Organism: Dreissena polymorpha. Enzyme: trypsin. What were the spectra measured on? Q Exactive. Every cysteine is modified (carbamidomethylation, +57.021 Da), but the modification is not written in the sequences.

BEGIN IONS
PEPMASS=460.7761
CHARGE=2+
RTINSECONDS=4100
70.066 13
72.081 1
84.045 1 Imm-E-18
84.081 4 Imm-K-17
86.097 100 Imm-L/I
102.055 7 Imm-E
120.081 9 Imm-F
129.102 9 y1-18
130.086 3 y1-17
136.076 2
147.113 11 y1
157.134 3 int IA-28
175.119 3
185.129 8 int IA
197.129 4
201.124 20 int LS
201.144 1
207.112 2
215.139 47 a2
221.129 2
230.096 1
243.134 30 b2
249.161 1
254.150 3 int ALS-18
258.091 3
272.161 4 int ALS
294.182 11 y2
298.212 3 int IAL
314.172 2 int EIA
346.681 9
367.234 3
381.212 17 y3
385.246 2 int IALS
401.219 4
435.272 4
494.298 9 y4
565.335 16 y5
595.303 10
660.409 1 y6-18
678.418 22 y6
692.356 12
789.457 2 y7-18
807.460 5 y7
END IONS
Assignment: LEIALSFK, 99%
Mods: none
Elemental formula: C44H73N9O12
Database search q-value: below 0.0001
Protein match: Annexin (DPMN_055249, A0A9D4HQH4)
Position in protein: 51-58
Neutral mass: 919.538 Da
Residues whose order the peaks leave open: none